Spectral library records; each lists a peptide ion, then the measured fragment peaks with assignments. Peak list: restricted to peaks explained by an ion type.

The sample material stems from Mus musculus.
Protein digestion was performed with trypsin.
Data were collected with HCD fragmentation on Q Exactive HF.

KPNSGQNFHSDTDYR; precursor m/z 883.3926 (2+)
- 158.092=26 <y1-NH3>
- 175.119=212 <y1>
- 208.143=24 <b2-H2O>
- 209.126=30 <b2-NH3>
- 226.154=43 <b2>
- 299.134=23 <internal-PNS>
- 322.186=38 <b3-H2O>
- 338.181=1000 <y2>
- 554.254=131 <y4>
- 756.297=152 <y6>
- 770.810=31 <y13++>
- 810.347=27 <y14-H2O++>
- 819.349=107 <y14++>
- 874.390=43 <precursor-H2O++>
- 874.886=53 <precursor-NH3++>
- 893.371=97 <y7>
- 1010.460=31 <b9>
- 1040.442=90 <y8>
- 1154.480=122 <y9>
- 1339.534=32 <y11>
- 1426.581=46 <y12>
- 1428.596=114 <b13>
- 1540.620=52 <y13>
Confidence in the match: 99%

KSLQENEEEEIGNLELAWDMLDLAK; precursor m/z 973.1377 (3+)
- 129.102=369 <y1-H2O>
- 130.086=134 <y1-NH3>
- 147.112=186 <y1>
- 159.091=183 <immonium W>
- 172.071=194 <internal-GN>
- 200.139=139 <y2-H2O>
- 201.122=83 <y2-NH3>
- 215.138=131 <internal-EI-CO>
- 218.149=250 <y2>
- 228.134=133 <internal-NL>
- 229.117=75 <internal-LD>
- 241.081=149 <internal-EE-H2O>
- 243.133=261 <internal-EI>
- 244.092=81 <internal-EN>
- 247.074=81 <internal-DM>
- 259.092=220 <internal-EE>
- 285.155=345 <internal-IGN>
- 300.154=64 <internal-EIG>
- 302.113=130 <internal-WD>
- 329.217=62 <b3>
- 331.233=293 <y3>
- 357.176=80 <internal-NLE>
- 360.157=142 <internal-DML>
- 370.122=76 <internal-EEE-H2O>
- 373.149=197 <internal-AWD>
- 388.132=77 <internal-EEE>
- 398.238=51 <internal-IGNL>
- 414.196=113 <internal-EIGN>
- 433.153=74 <internal-WDM>
- 440.252=81 <b4-NH3>
- 446.259=420 <y4>
- 457.277=109 <b4>
- 475.183=138 <internal-DMLD>
- 486.233=73 <internal-LAWD>
- 502.173=60 <internal-ENEE>
- 504.190=63 <internal-AWDM>
- 544.249=126 <b9++>
- 559.343=207 <y5>
- 586.322=136 <b5>
- 600.258=61 <b10-NH3++>
- 608.768=212 <b10++>
- 656.308=63 <b11-H2O++>
- 665.310=71 <b11++>
- 690.382=377 <y6>
- 693.814=56 <b12++>
- 700.361=74 <b6>
- 750.836=73 <b13++>
- 751.340=88 <b13++ isotope>
- 798.871=81 <b14-NH3++>
- 805.409=490 <y7>
- 807.387=425 <b14++>
- 812.372=61 <b7-NH3>
- 829.402=191 <b7>
- 863.389=95 <b15-NH3++>
- 941.417=64 <b8-NH3>
- 958.446=322 <b8>
- 991.488=949 <y8>
- 1062.525=837 <y9>
- 1069.486=67 <b9-H2O>
- 1087.486=390 <b9>
- 1175.608=555 <y10>
- 1188.530=55 <a10>
- 1198.513=158 <b10-H2O>
- 1216.529=1000 <b10>
- 1286.637=92 <y11-H2O>
- 1301.619=56 <a11>
- 1304.653=429 <y11>
- 1311.602=77 <b11-H2O>
- 1312.602=80 <b11-H2O isotope>
- 1329.613=335 <b11>
- 1386.630=144 <b12>
- 1483.651=61 <b13-NH3>
- 1500.672=154 <b13>
- 1588.806=122 <y14>
Confidence in the match: 99%

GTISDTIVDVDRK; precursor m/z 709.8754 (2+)
- 129.102=354 <y1-H2O>
- 130.086=75 <y1-NH3>
- 131.081=91 <a2>
- 141.066=64 <b2-H2O>
- 147.113=83 <y1>
- 159.076=165 <b2>
- 173.127=101 <internal-IS-CO>
- 187.144=178 <internal-TI-CO>
- 189.088=49 <internal-DT-CO>
- 197.128=66 <internal-TI-H2O>
- 201.123=174 <internal-IS>
- 203.067=63 <internal-SD>
- 215.103=23 <internal-VD>
- 215.138=119 <internal-TI>
- 217.081=126 <internal-DT>
- 244.165=26 <a3>
- 254.149=430 <b3-H2O>
- 272.160=62 <b3>
- 286.105=106 <internal-SDT-H2O>
- 298.139=82 <internal-ISD-H2O>
- 303.214=404 <y2>
- 304.113=160 <internal-SDT>
- 312.156=45 <internal-DTI-H2O>
- 316.150=55 <internal-ISD>
- 330.166=79 <internal-DTI>
- 341.182=80 <b4-H2O>
- 359.191=57 <b4>
- 417.198=91 <internal-TISD>
- 418.240=72 <y3>
- 456.207=73 <b5-H2O>
- 473.273=31 <y8++>
- 517.308=433 <y4>
- 557.256=86 <b6-H2O>
- 574.300=88 <y10++>
- 575.271=71 <b6>
- 615.303=52 <y5-NH3>
- 630.845=52 <y11++>
- 632.335=435 <y5>
- 670.340=23 <b7-H2O>
- 714.382=30 <y6-NH3>
- 731.402=825 <y6>
- 844.484=380 <y7>
- 927.527=25 <y8-H2O>
- 945.535=513 <y8>
- 1042.554=31 <y9-H2O>
- 1043.530=24 <y9-NH3>
- 1060.561=415 <y9>
- 1129.587=132 <y10-H2O>
- 1130.570=66 <y10-NH3>
- 1147.592=1000 <y10>
- 1260.672=103 <y11>
Confidence in the match: 99%

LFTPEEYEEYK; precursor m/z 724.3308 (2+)
- 120.081=849 <immonium F>
- 129.102=427 <y1-H2O>
- 130.086=158 <y1-NH3>
- 136.076=253 <immonium Y>
- 147.112=265 <y1>
- 171.112=101 <internal-TP-CO>
- 181.097=86 <internal-TP-H2O>
- 199.107=199 <internal-TP>
- 221.129=50 <internal-FT-CO>
- 227.102=204 <internal-PE>
- 233.164=1000 <a2>
- 241.081=143 <internal-EE-H2O>
- 249.122=171 <internal-FT>
- 259.091=134 <internal-EE>
- 261.159=659 <b2>
- 265.117=68 <internal-EY-CO>
- 293.114=67 <internal-EY>
- 310.177=261 <y2>
- 356.144=224 <internal-PEE>
- 362.207=113 <b3>
- 404.146=48 <internal-EEY-H2O>
- 421.210=81 <y3-H2O>
- 422.154=117 <internal-EEY>
- 457.195=83 <internal-TPEE>
- 519.205=94 <internal-PEEY>
- 543.734=329 <y8++>
- 568.259=129 <y4>
- 585.254=58 <y9-H2O++>
- 648.249=100 <internal-PEEYE>
- 658.792=51 <y10-H2O++>
- 731.315=214 <y5>
- 842.354=47 <y6-H2O>
- 860.361=266 <y6>
- 989.405=238 <y7>
- 1086.460=726 <y8>
- 1187.507=216 <y9>
Confidence in the match: 99%

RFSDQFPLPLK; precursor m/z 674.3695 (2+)
- 120.080=874 <immonium F>
- 129.102=888 <y1-H2O>
- 129.112=67 <a1>
- 130.086=466 <y1-NH3>
- 147.112=793 <y1>
- 260.196=354 <y2>
- 287.151=155 <b2-NH3>
- 308.197=168 <internal-PLP>
- 357.248=1000 <y3>
- 413.251=65 <y7-NH3++>
- 439.709=174 <b7++>
- 506.234=347 <b4>
- 567.390=52 <y5>
- 634.288=319 <b5>
- 753.367=211 <a6>
- 781.358=658 <b6>
- 963.499=866 <a8>
- 991.493=966 <b8>
- 1201.627=70 <b10>
Confidence in the match: 99%

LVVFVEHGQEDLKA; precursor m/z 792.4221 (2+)
- 120.081=157 <immonium F>
- 185.164=744 <a2>
- 199.143=24 <internal-VV>
- 200.138=48 <y2-H2O>
- 201.123=132 <y2-NH3>
- 213.159=1000 <b2>
- 218.150=374 <y2>
- 219.149=172 <internal-VF-CO>
- 242.184=146 <internal-LK>
- 247.144=213 <internal-VF>
- 267.106=49 <internal-EH>
- 312.227=338 <b3>
- 331.234=193 <y3>
- 346.211=99 <internal-VVF>
- 431.300=78 <a4>
- 446.260=24 <y4>
- 452.185=55 <internal-EHGQ>
- 459.295=144 <b4>
- 575.300=25 <y5>
- 636.814=89 <y11++>
- 686.346=149 <y12++>
- 760.380=198 <y7>
- 897.442=258 <y8>
- 1008.462=68 <y9-H2O>
- 1026.484=202 <y9>
- 1125.548=210 <y10>
- 1253.613=407 <b11>
- 1255.601=55 <y11-NH3>
- 1272.619=263 <y11>
- 1366.698=144 <b12>
- 1371.687=199 <y12>
Confidence in the match: 99%